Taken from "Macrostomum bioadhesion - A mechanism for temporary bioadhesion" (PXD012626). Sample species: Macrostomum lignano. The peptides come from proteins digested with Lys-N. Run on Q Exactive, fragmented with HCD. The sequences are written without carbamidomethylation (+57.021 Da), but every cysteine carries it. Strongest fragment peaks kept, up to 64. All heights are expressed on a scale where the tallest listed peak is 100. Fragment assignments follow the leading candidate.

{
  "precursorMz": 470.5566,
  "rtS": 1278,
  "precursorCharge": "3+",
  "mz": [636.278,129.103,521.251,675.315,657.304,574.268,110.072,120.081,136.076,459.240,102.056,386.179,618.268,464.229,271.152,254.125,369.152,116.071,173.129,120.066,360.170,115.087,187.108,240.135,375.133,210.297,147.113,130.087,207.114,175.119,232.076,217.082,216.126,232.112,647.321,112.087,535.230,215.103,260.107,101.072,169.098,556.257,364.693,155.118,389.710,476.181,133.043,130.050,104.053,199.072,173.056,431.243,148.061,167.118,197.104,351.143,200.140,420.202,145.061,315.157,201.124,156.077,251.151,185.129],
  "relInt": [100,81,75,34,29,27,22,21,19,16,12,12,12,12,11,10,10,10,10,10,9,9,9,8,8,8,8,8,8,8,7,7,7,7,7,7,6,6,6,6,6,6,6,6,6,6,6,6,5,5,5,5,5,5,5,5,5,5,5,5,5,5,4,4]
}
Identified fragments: 120.066 [y1 +T], 464.229 [y4 +GRM], 521.251 [y5 +G], 636.278 [y6 +D], 200.140 [b2 +KA], 360.170 [b3 +C], 459.240 [b4 +V], 574.268 [b5 +D], 675.315 [b6 +T], 102.056 [y1-18], 618.268 [y6-18], 556.257 [b5-18], 657.304 [b6-18], 431.243 [a4], 647.321 [a6], 145.061 [int DG-28], 173.056 [int DG], 173.129 [int TV-28], 187.108 [int VD-28], 199.072 [int DT-18], 201.124 [int TV], 215.103 [int VD], 217.082 [int DT], 232.076 [int AC], 232.112 [int CV-28], 260.107 [int CV], 271.152 [int GGR], 375.133 [int CVD], 386.179 [int DGGR], 476.181 [int CVDT], 104.053 [M immonium], 112.087 [R-17 immonium], 133.043 [C(cam) immonium]
Top hit: KACVDTVDGGRMT (confidence 0.99)
Modifications: only the fixed ones; Calculated mass: 1408.6439 Da; Precursor error: +2.9 ppm; Bonds covered: 9 of 12; Observed mass: 1408.648 Da